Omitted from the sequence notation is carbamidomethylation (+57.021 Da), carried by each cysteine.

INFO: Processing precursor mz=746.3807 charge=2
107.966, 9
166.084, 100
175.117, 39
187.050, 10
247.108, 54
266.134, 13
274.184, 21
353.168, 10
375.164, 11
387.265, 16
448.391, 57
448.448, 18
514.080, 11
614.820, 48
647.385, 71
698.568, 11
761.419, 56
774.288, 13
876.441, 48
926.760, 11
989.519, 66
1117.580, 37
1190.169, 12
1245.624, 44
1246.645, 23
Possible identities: {"VM[Oxidation]QQLDNPYIVR": "near certain"}
Theoretical neutral mass: 1490.7551 Da | Explained intensity: 63% | Source protein: Tyrosine-protein kinase SYK (SYK, P43405) | Position in protein: 423-434 | Precursor neutral mass: 1490.747 Da
Peak identities: 175.117 -> y1 | 247.108 -> b2 | 274.184 -> y2 | 375.164 -> b3 | 387.265 -> y3 | 614.820 -> y10-NH3 2+ | 647.385 -> y5 | 761.419 -> y6 | 876.441 -> y7 | 989.519 -> y8 | 1117.580 -> y9 | 1245.624 -> y10

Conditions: The sample analysed here came from Homo sapiens. Sample details: extract: multidrug inhibitor bead kinase enrichment; method: 2 m monolithic silica-C18 column, Q Exactive. Frag. method: HCD.